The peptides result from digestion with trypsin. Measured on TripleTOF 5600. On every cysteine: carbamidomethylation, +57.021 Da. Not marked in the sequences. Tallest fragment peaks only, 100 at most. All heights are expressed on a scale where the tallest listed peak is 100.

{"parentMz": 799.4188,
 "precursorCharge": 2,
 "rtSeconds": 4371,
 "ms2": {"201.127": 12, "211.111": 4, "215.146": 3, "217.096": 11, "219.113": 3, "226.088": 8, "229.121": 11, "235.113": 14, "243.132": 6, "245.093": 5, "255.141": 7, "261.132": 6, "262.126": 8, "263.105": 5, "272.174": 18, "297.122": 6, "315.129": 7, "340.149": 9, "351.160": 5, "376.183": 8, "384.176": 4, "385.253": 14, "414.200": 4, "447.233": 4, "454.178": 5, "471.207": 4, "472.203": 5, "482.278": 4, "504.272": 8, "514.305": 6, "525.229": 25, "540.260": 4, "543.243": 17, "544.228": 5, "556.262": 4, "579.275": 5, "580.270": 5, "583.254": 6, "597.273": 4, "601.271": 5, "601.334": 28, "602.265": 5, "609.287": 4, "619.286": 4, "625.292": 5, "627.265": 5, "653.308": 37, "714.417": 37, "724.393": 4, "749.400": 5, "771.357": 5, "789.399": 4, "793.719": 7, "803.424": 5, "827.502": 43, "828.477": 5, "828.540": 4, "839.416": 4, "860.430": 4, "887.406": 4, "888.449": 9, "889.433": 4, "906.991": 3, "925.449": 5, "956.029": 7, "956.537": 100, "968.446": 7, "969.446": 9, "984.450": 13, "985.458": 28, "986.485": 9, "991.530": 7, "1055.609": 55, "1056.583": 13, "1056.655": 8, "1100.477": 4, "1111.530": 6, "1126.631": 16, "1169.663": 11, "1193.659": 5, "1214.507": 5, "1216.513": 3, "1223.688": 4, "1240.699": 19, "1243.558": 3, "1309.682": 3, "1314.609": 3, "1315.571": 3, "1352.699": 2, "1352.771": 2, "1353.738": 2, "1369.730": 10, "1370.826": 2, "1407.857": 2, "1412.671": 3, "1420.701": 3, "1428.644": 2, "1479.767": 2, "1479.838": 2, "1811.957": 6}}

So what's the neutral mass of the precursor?
1596.823 Da, the result of (m/z minus 1.00728) times 2.

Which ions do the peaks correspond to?
956.537 = y8, 1055.609 = y9, 827.502 = y7, 714.417 = y6, 601.334 = y5, 525.229 = b5-H2O, 1240.699 = y11, 272.174 = y2, 543.243 = b5, 1126.631 = y10, 385.253 = y3, 201.127 = a2, 229.121 = b2, 1369.730 = y12, 340.149 = b3-H2O, 315.129 = internal-ENA, 255.141 = y2-NH3, 297.122 = internal-ENA-H2O, 514.305 = y4, 625.292 = b6-NH3, 472.203 = b4, 771.357 = b7, 211.111 = b2-H2O, 414.200 = internal-VENA, 1352.699 = y12-NH3

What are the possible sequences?
EVENAVELISEIPR
Probability correct: 90%

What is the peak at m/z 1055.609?
m/z 1055.609 corresponds to y9, i.e. the last 9 residues (VELISEIPR), charge 1+.

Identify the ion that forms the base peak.
That peak, m/z 956.537, is y8: the last 8 residues (ELISEIPR), charge 1+.

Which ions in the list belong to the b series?
b2, b4, b5 and b7.